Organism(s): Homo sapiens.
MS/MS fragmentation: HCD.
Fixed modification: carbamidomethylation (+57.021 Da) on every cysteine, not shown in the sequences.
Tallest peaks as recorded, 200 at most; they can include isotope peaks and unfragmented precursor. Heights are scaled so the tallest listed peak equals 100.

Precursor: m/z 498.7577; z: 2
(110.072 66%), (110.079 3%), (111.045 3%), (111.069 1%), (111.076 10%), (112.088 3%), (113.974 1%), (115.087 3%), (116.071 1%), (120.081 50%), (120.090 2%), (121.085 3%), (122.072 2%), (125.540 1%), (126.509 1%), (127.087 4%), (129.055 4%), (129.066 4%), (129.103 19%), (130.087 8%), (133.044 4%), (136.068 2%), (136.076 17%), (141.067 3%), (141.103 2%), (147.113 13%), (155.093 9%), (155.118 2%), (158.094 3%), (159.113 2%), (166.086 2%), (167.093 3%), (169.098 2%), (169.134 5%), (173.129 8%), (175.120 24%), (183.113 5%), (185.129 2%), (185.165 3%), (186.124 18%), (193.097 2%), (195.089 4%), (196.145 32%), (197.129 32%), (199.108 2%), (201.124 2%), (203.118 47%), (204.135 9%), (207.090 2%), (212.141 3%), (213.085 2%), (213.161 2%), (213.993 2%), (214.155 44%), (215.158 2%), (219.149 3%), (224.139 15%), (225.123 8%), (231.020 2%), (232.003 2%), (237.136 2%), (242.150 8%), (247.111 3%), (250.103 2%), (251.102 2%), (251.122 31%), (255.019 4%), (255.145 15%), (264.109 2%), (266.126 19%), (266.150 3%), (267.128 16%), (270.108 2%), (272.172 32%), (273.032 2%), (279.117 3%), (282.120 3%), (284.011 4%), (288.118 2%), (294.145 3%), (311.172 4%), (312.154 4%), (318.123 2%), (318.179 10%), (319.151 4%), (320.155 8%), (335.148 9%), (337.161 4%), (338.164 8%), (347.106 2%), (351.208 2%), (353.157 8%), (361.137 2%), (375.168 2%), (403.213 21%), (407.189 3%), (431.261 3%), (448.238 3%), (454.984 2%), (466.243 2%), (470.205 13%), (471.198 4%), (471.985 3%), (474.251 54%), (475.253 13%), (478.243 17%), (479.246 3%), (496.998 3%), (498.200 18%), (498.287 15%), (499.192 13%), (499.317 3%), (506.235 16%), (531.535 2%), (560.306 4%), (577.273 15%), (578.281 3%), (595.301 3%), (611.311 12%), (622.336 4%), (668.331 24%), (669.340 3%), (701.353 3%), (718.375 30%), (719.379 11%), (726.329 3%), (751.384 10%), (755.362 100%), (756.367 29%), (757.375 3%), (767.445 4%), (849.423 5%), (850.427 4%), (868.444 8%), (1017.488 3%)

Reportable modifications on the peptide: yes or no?
No modification to report.

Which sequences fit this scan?
#1 QLSGHAMPR [confident, 99%]

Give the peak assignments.
175.12: y1
272.17: y2
403.21: y3
474.25: y4
611.31: y5
668.33: y6
755.36: y7
868.44: y8
242.15: b2
158.09: y1-NH3
255.15: y2-NH3
224.14: b2-H2O
225.12: b2-NH3
311.17: b3-H2O
312.15: b3-NH3
506.24: b5-NH3
577.27: b6-NH3
214.16: a2
167.09: int. GH-CO
173.13: int. LS-CO
183.11: int. LS-H2O
195.09: int. GH
201.12: int. LS
264.11: int. SGH-H2O
266.13: int. GHA
282.12: int. SGH
353.16: int. SGHA
110.07: H immonium
112.09: R-NH3 immonium
215.16: a2 13C
475.25: y4 13C
578.28: b6-NH3 13C
669.34: y6 13C
756.37: y7 13C
757.38: y7 13C2